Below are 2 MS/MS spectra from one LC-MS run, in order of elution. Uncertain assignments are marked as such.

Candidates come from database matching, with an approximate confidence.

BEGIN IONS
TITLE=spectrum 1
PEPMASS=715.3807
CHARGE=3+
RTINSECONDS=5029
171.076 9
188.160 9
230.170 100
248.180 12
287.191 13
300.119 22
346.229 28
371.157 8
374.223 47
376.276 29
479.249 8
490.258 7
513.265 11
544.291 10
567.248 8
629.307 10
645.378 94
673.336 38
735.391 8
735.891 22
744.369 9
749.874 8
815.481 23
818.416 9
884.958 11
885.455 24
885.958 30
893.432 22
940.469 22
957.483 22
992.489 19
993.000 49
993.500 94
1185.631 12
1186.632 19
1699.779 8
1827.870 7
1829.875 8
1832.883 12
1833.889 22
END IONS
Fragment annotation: no assignments
Possible identities: not identified
Neutral mass: 2143.120 Da

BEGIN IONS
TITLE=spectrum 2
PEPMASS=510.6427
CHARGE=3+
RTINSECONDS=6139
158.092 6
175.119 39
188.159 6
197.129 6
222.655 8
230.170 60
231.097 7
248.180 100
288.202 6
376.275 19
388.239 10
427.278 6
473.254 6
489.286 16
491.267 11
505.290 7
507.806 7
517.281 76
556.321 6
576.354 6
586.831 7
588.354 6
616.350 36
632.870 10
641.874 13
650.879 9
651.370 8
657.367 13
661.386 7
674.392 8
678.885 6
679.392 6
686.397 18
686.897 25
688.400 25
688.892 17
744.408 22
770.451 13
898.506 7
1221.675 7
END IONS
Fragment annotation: no assignments
Possible identities: unassigned
Neutral mass: 1528.906 Da

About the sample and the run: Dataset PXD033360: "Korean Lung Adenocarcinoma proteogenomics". Organism of origin: Homo sapiens. Sample details: material: lung tissue; clinical group: never-smoker lung adenocarcinoma without EGFR or ALK alteration; extract: tryptic peptides, high-pH reversed-phase fraction, global proteome; fraction: 5. The digesting enzyme was trypsin. Instrument: Q Exactive (fragmentation by HCD).